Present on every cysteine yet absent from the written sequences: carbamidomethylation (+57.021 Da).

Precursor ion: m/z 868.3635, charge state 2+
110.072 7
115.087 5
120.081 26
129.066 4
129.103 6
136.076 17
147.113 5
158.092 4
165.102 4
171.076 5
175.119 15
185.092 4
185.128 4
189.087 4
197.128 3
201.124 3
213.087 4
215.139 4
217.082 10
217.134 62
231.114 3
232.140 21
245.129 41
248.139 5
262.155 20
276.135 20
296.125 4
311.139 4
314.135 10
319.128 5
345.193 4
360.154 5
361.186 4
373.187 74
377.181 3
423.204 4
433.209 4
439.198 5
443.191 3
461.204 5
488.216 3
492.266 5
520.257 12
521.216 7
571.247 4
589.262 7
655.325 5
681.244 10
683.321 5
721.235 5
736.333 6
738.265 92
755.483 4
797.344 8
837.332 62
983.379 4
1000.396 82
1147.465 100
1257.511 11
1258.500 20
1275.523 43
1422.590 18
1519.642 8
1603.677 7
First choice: TDPFQFYVGCCEGR (confidence 99%)
Mods: only the fixed ones
Molecular formula: C75H106N20O24S2
Mass error: -0.3 ppm
Intensity explained: 88%
Backbone bonds with an ion: 12 of 13
Precursor neutral mass: 1734.712 Da
Peaks accounted for: y1 175.119, y2 232.140, y3 361.186, y4 521.216, y5 681.244, y6 738.265, y7 837.332, y8 1000.396, y9 1147.465, y10 1275.523, y11 1422.590, y12 1519.642, b2 217.082, b3 314.135, b4 461.204, b5 589.262, b6 736.333, y1-NH3 158.092, y6-NH3 721.235, y8-NH3 983.379, y10-H2O 1257.511, y10-NH3 1258.500, b3-H2O 296.125, b4-H2O 443.191, b5-H2O 571.247, a2 189.087, a4 433.209, int(DP-CO) 185.092, int(DP) 213.087, int(PF-CO) 217.134, int(PF) 245.129, int(FQ-CO) 248.139, int(FQ) 276.135, int(FY) 311.139, int(DPF) 360.154, int(PFQ) 373.187, int(FQF) 423.204, int(QFY) 439.198, int(DPFQ) 488.216, int(PFQF) 520.257, int(PFQFY) 683.321, imm. F 120.081, imm. Y 136.076

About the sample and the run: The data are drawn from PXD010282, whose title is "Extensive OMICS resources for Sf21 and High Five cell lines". The study covers Spodoptera frugiperda and Trichoplusia ni. The peptides result from digestion with trypsin. Fragments with a clear isotope pattern were recalculated as singly charged ions.